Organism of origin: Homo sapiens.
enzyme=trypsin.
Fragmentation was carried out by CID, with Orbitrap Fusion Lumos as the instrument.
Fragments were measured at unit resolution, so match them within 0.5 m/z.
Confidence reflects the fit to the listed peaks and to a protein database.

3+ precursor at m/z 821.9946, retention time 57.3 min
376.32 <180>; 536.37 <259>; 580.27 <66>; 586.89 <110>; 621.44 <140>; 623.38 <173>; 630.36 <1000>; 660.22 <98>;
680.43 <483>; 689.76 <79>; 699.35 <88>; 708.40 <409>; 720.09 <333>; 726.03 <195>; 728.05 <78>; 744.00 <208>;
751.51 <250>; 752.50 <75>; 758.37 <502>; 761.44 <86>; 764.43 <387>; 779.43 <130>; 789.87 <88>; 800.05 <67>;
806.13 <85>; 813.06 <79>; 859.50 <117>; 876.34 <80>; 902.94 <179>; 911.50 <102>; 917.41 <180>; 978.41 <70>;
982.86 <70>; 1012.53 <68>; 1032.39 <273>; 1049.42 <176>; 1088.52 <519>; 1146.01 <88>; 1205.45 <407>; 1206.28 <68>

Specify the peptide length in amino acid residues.
20 residues long.

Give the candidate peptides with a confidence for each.
(ac)-MDPNC(cam)SC(cam)AAGVSC(cam)TC(cam)AGSC(cam)K(tmt) 99%

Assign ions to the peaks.
- 376.32: y1
- 536.37: y2
- 586.89: y8^2
- 623.38: y3
- 630.36: y9^2
- 660.22: b5
- 680.43: y4
- 699.35: y11-H2O^2
- 708.40: y11^2
- 744.00: y12^2
- 751.51: y5
- 752.50: y5 isotope
- 779.43: y13^2
- 859.50: y14^2
- 902.94: y15^2
- 911.50: y6
- 978.41: b8
- 982.86: y16^2
- 1012.53: y7
- 1032.39: b9-NH3
- 1049.42: b9
- 1088.52: y18^2
- 1146.01: y19^2
- 1205.45: b11
- 1206.28: b11 isotope

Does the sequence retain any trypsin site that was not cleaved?
No missed cleavages.

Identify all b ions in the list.
b5, b8, b9 and b11.